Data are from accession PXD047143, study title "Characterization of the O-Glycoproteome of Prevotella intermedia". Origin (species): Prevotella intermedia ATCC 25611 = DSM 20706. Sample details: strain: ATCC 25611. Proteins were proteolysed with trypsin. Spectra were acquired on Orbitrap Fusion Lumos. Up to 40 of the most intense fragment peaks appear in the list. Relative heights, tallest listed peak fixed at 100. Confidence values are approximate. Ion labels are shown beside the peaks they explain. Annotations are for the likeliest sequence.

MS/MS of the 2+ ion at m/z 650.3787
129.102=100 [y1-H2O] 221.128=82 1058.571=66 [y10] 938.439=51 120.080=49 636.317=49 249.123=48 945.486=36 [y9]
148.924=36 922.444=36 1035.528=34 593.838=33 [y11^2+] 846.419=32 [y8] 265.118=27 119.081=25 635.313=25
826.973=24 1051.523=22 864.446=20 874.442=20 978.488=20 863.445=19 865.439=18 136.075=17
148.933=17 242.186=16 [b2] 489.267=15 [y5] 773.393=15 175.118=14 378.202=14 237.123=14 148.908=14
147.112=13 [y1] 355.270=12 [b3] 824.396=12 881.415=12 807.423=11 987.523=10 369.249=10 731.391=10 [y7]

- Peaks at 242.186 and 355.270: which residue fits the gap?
  The gap equals 113.084 and corresponds to leucine or isoleucine (L/I), which has a residue mass of 113.084.

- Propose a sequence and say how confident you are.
  IKLVDELGGLDK
Posterior probability: 99%
Runners-up: -
Probable co-eluting peptide: TFLGGPYGM(+15.99)NVK (2+, m/z 650.32): b2 249.123, y7 824.396, y8 881.415, y9 938.439, y10 1051.523